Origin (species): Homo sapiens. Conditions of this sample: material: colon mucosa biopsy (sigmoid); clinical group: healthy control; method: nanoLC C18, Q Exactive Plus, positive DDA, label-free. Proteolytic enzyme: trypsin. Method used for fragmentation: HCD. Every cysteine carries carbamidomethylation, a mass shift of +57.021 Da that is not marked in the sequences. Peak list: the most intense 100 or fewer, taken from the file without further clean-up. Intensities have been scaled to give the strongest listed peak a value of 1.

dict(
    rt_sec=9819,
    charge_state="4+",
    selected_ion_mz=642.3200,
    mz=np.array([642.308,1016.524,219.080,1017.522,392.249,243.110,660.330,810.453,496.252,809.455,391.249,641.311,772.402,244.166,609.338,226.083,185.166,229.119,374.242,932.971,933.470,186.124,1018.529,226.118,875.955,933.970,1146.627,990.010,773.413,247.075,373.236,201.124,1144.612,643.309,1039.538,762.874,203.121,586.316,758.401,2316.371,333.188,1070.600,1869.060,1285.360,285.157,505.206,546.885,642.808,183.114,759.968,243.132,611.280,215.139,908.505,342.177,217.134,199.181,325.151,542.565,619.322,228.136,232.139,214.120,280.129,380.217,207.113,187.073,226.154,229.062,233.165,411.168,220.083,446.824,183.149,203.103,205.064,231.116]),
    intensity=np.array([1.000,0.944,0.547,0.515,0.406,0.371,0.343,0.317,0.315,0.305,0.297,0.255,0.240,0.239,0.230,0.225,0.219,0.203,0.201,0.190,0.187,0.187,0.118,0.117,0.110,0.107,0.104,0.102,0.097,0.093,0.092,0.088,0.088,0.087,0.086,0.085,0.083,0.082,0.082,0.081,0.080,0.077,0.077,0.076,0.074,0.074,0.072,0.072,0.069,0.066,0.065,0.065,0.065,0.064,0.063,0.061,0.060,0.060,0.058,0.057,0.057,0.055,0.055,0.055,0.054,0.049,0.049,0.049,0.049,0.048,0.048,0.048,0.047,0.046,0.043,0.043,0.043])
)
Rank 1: DMNQVLDAYENKKPFYLYTGR with an M+1 precursor [90%]
Formula: C116H173N29O35S
Matched intensity: 34%
Bonds covered: 10 of 20
Species: Homo sapiens
Observed mass: 2565.251 Da (M+1 peak)
Order not shown by the fragments: D1-M2, N3-L6, D7-Y9, E10-K12, P14-F15, G20-R21
Peak annotations: 219.08: a2 | 220.08: a2 isotope | 229.06: b2-H2O | 232.14: y2 | 247.08: b2 | 333.19: y3 | 342.18: int NQV | 496.25: y4 | 609.34: y5 | 758.40: y12++ | 772.40: y6 | 932.97: y15++ | 933.47: y15++ isotope | 933.97: y15++ 2nd isotope | 1016.52: y8 | 1017.52: y8 isotope | 1018.53: y8 2nd isotope | 1144.61: y9